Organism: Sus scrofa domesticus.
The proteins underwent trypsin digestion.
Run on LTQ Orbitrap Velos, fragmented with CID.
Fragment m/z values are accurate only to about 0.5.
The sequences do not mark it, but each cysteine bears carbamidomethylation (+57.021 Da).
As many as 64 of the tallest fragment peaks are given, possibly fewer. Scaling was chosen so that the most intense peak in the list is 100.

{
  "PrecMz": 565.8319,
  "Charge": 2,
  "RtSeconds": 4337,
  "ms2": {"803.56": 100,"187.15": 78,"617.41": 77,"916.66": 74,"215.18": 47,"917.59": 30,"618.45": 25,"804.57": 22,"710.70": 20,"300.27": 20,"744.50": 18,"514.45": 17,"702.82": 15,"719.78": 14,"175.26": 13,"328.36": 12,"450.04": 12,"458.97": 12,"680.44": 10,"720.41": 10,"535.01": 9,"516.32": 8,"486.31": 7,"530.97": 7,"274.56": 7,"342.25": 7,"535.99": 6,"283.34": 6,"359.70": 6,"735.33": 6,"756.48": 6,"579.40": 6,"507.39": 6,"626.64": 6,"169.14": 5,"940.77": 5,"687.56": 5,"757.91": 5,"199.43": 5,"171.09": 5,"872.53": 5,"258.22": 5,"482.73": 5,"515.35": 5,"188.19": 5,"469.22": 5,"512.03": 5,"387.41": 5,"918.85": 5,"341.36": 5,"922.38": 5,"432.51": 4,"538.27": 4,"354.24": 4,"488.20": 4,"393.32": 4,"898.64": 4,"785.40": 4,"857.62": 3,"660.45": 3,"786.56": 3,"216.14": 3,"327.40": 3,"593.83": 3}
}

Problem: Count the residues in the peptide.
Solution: The peptide has 9 residues.

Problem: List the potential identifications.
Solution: TLLWTELVR, near certain

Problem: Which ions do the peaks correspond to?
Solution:
175.26,y(1)+
187.15,a(2)+
215.18,b(2)+
300.27,a(3)+ or y(5)-H2O++
328.36,b(3)+
387.41,y(3)+
450.04,y(7)-H2O++
458.97,y(7)++
514.45,b(4)+
515.35,b(4)+ M+1
617.41,y(5)+
618.45,y(5)+ M+1
744.50,b(6)+
803.56,y(6)+
804.57,y(6)+ M+1
857.62,b(7)+
898.64,y(7)-H2O+
916.66,y(7)+
917.59,y(7)+ M+1

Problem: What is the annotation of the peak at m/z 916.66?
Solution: The annotation at m/z 916.66 is y(7)+, which stands for the last 7 residues (LWTELVR), charge 1+.